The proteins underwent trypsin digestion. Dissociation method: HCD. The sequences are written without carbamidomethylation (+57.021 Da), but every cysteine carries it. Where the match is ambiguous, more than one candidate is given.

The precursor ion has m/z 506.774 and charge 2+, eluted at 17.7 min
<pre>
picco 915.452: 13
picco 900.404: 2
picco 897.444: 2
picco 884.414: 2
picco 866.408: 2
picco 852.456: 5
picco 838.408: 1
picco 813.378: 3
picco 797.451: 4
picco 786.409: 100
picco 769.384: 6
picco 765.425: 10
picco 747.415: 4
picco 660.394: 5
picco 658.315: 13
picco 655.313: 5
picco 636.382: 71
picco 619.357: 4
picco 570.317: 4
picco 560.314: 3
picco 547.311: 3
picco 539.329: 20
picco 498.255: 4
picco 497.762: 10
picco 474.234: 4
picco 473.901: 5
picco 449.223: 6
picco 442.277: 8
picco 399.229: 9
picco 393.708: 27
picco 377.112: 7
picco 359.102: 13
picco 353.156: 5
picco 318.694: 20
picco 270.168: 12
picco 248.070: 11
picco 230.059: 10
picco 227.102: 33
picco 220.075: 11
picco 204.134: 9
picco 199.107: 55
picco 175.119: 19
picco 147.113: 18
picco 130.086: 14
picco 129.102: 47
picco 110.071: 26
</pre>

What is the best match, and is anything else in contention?
TNHIETLGK, probability 99%

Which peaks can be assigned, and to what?
110.071 = imm H | 129.102 = y1-H2O | 130.086 = y1-NH3 | 147.113 = y1 | 204.134 = y2 | 353.156 = b3 | 399.229 = y7²⁺ | 547.311 = y5 | 660.394 = y6 | 797.451 = y7

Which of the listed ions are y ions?
y1, y2, y5, y6 and y7.

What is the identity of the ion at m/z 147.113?
The signal at m/z 147.113 corresponds to y1, namely the last residue (K), charge 1+.

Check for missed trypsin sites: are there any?
Missed cleavages: none.

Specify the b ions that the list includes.
b3.